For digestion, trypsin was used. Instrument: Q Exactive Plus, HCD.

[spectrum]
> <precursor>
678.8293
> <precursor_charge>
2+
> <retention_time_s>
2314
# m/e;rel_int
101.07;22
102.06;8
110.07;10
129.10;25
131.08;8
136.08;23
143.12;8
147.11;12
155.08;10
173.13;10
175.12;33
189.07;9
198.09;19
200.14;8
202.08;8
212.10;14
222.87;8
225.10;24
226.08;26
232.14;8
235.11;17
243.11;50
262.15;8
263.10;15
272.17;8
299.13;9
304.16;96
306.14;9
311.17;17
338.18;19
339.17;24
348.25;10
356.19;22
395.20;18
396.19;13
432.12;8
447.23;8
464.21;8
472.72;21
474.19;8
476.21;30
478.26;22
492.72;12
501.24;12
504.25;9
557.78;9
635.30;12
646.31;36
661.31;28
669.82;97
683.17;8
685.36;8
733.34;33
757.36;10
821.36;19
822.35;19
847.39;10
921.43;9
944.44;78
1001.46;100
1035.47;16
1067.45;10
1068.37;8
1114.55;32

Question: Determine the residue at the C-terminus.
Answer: Arginine, symbol R.

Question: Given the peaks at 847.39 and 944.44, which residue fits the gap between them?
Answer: The gap comes to 97.05. The residue that fits is proline (P), residue mass 97.05.

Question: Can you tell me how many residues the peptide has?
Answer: Number of residues: 13.

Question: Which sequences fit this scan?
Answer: QNLGPNSGLGDER, 99%

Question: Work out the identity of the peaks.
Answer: a1 101.07, Imm-E 102.06, int GP 155.08, y1 175.12, int NS 202.08, int PN 212.10, b2-H2O 225.10, b2-NH3 226.08, b2 243.11, int PNS 299.13, y2 304.16, b3-H2O 338.18, b3-NH3 339.17, b3 356.19, b4-H2O 395.20, b4-NH3 396.19, y9-NH3^2+ 464.21, y9^2+ 472.72, y4 476.21, y10-NH3^2+ 492.72, y10^2+ 501.24, y11^2+ 557.78, y6 646.31, precursor-H2O^2+ 669.82, y8 847.39, y9 944.44, y10 1001.46, y11 1114.55